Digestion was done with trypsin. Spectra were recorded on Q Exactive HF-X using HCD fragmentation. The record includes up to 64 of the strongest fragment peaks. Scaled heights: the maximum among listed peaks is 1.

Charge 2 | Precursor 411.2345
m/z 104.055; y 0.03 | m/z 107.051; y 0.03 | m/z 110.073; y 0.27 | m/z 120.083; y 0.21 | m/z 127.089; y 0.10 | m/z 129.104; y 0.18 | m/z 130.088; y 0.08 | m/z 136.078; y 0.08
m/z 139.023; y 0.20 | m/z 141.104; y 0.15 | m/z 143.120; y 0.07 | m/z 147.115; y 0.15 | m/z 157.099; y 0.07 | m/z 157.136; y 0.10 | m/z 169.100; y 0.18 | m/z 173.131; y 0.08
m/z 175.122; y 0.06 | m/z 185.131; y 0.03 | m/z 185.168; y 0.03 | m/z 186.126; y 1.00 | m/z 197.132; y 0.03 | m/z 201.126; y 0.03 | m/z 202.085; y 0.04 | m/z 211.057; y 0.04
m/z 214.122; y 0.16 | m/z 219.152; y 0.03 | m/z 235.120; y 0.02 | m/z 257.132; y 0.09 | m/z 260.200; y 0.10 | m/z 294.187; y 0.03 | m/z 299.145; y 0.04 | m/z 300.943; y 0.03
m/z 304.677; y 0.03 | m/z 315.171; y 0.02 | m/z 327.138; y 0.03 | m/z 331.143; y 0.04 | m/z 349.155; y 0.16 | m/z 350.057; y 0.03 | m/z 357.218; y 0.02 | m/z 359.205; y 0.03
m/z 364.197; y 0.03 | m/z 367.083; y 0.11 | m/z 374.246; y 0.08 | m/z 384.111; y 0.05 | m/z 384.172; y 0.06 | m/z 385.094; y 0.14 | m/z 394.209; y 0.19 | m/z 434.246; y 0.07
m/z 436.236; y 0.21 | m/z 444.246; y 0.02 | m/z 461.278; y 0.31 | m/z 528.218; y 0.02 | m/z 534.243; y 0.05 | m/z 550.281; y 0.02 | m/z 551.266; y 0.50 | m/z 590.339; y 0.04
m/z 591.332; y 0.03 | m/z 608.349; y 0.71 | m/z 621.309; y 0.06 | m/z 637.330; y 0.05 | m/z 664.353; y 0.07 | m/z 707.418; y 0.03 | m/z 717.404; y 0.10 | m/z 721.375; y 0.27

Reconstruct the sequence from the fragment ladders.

Precursor: m/z 411.2345; charge: 2+; neutral mass: 820.454 Da.

y ladder (C-terminus first), start = water + proton (19.018):
y1 147.115: +128.097 = K
y2 260.200: +113.085 = L/I
y3 374.246: +114.046 = N
y4 461.278: +87.032 = S
y5 608.349: +147.071 = F
y6 707.418: +99.069 = V
What is left from the last y ion to MH+: 114.04 = N

matched_peptide = NVFSNLK; calculated_mass = 820.444 Da. The mass differences alone cannot distinguish L from I.

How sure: secure
Fragment matches: 120.083 = imm(F), 129.104 = y1-H2O, 130.088 = y1-NH3, 147.115 = y1, 186.126 = a2, 202.085 = int. SN, 214.122 = b2, 260.200 = y2, 304.677 = y5++, 315.171 = int. SNL, 331.143 = int. FSN-H2O, 349.155 = int. FSN, 357.218 = y3-NH3, 374.246 = y3, 444.246 = y4-NH3, 461.278 = y4, 590.339 = y5-H2O, 608.349 = y5, 707.418 = y6